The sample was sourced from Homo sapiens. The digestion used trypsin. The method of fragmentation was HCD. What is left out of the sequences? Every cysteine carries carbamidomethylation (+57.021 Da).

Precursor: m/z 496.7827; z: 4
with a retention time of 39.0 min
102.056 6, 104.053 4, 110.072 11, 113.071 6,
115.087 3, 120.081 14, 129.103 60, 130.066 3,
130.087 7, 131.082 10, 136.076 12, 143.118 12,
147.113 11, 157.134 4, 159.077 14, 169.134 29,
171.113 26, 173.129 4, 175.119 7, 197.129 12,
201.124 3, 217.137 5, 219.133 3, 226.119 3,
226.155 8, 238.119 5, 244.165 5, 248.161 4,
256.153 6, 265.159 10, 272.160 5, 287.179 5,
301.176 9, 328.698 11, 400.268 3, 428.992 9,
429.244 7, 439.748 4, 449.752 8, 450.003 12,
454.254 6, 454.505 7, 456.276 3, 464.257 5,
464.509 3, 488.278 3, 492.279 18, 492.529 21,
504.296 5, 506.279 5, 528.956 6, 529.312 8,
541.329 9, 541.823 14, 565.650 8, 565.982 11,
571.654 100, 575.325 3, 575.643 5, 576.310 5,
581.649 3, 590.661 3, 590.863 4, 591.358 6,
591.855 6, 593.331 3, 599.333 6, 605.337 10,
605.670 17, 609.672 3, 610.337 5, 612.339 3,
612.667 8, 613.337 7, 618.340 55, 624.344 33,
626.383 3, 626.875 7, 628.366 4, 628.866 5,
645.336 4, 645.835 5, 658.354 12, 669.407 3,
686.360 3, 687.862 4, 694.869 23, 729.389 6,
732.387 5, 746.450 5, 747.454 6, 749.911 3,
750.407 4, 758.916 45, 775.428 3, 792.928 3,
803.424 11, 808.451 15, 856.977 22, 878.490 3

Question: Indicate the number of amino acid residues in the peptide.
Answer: 17 residues long.

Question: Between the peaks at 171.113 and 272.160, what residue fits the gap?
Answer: The residue matching the gap of 101.047 is threonine (T), residue mass 101.048.

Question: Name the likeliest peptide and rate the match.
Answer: IGTPVKVRFQEAEERPK - 99%

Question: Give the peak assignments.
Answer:
- immonium E, 102.056
- immonium F, 120.081
- y1-18, 129.103
- y1-17, 130.087
- GT-28 internal, 131.082
- a2, 143.118
- y1, 147.113
- GT internal, 159.077
- PV-28 internal, 169.134
- b2, 171.113
- PV internal, 197.129
- y2-18, 226.155
- y2, 244.165
- y4-18^2, 256.153
- y4^2, 265.159
- b3, 272.160
- y3, 400.268
- y14^4, 428.992
- y14^4 isotope, 429.244
- y15^4, 454.254
- y15^4 isotope, 454.505
- parent-18^4, 492.279
- parent-17^4, 492.529
- y12^3, 506.279
- b14^3, 528.956
- y4, 529.312
- y14^3, 571.654
- y15^3, 605.337
- y15^3 isotope, 605.670
- b16^3, 613.337
- y16^3, 624.344
- b11^2, 628.366
- b11^2 isotope, 628.866
- y10^2, 645.336
- y10^2 isotope, 645.835
- y5, 658.354
- y11-17^2, 686.360
- y11^2, 694.869
- y6, 729.389
- y12-18^2, 749.911
- y12-17^2, 750.407
- y12^2, 758.916
- b14^2, 792.928
- y13^2, 808.451
- y14^2, 856.977